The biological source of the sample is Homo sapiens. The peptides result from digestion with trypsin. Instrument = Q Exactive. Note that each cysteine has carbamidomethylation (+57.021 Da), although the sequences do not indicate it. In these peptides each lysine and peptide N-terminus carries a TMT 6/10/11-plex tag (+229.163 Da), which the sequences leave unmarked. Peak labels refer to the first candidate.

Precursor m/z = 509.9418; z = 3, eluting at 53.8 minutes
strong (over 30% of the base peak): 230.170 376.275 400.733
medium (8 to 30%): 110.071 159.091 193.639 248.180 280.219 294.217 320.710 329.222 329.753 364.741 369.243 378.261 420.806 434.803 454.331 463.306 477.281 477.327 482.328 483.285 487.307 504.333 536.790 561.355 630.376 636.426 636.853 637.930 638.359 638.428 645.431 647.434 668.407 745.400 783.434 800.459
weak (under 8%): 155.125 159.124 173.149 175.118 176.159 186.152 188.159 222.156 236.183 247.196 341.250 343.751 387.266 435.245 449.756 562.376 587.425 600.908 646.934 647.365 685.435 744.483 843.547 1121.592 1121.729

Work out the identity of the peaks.
159.091 -> immonium W; 193.639 -> b1^2+; 230.170 -> intact tag; 376.275 -> y1; 400.733 -> b4^2+; 435.245 -> b5-98^2+; 477.281 -> precursor-98^3+; 482.328 -> b2-17; 487.307 -> y2-17; 504.333 -> y2; 561.355 -> y3; 630.376 -> y4-98; 668.407 -> b3-17; 685.435 -> b3; 745.400 -> y5-98; 783.434 -> b4-17; 800.459 -> b4

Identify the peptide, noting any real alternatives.
- RLWDS[+79.9663]GQK - almost certain